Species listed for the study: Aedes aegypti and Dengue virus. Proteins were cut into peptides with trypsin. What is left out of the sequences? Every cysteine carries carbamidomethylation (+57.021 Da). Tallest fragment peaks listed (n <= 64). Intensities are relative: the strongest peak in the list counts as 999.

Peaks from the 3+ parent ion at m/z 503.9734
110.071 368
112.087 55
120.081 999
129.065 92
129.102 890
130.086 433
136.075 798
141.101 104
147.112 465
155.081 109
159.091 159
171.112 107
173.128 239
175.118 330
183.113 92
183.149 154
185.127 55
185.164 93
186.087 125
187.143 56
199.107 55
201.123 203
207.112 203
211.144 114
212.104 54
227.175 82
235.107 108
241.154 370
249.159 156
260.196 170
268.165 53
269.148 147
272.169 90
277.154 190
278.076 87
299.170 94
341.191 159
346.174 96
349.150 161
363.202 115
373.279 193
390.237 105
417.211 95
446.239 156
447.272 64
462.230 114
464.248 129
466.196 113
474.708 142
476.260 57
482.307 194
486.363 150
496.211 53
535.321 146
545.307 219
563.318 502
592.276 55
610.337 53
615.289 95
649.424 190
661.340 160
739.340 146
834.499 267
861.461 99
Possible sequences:
#1 KAYTVLGQYLLLK	secure
Chemical formula: C73H120N16O18
Calculated mass: 1508.8967 Da
Matched intensity: 46%
Cleavages seen: 9 of 12
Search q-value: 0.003
Protein's organism: Aedes aegypti
Neutral mass: 1508.898 Da
Peptide ends: one end was not made by the enzyme
Explained peaks: 129.10 y1-H2O; 136.08 imm. Y; 563.32 b5; 147.11 y1; 130.09 y1-NH3; 834.50 y7; 545.31 b5-H2O; 373.28 y3; 649.42 y5; 260.20 y2; 349.15 int(GQY); 446.24 b4-H2O; 486.36 y4; 535.32 a5; 464.25 b4; 363.20 b3; 462.23 int(LGQY); 390.24 int(YLL); 346.17 b3-NH3; 299.17 int(LGQ); 183.11 b2-NH3; 187.14 y3^2